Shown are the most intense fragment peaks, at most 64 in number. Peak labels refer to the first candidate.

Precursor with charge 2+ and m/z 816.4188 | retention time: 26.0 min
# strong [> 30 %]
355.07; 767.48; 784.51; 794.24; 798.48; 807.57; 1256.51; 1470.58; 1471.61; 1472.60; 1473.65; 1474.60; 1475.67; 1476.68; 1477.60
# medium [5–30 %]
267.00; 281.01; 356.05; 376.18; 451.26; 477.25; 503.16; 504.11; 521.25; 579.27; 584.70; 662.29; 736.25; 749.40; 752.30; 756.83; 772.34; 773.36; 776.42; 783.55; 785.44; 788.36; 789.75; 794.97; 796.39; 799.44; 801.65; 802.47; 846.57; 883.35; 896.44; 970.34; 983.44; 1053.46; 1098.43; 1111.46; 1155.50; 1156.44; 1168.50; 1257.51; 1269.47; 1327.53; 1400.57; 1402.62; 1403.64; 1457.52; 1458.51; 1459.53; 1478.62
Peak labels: 521.25 -> y5, 736.25 -> y7 +SQ, 883.35 -> y8 +F, 970.34 -> y9 +S, 1098.43 -> y10 +Q, 1155.50 -> y11 +G, 1256.51 -> y12 +T, 376.18 -> b1 +[+304.2071]-A, 477.25 -> b2 +T, 662.29 -> b4 +GQ, 749.40 -> b5 +S, 896.44 -> b6 +F, 983.44 -> b7 +S, 1111.46 -> b8 +Q, 1168.50 -> b9 +G, 1269.47 -> b10 +T, 1457.52 -> b12 +TS, 503.16 -> y5-18, 504.11 -> y5-17, 807.57 -> parent-18^2, 1156.44 -> y11 M+1, 1257.51 -> y12 M+1, 1458.51 -> b12 M+1
Leading candidate: [+304.2071]-ATGQSFSQGTTSR
Confidence: 99%
Precursor error: -0.3 ppm
Intensity explained: 26%
Bond coverage: 11 of 12
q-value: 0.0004
Organism: Homo sapiens

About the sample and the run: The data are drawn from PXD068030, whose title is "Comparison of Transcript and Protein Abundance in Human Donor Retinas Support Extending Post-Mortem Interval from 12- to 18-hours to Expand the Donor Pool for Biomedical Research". The origin of the sample is Homo sapiens. The study tested whether extending the post-mortem interval from 12 to 18 hours changes transcript and protein abundance in human donor retinas. Paired eyes from 7 donors were used: the right eye retina was preserved at 12 hours and the left eye at 18 hours. Proteins were measured by TMTpro 16-plex quantitative proteomics, with all samples in one multiplex split into high-pH fractions. Enzyme: trypsin. The mass spectrometer used was Orbitrap Eclipse, with CID as the fragmentation method. Fragment tolerance: 0.5 m/z.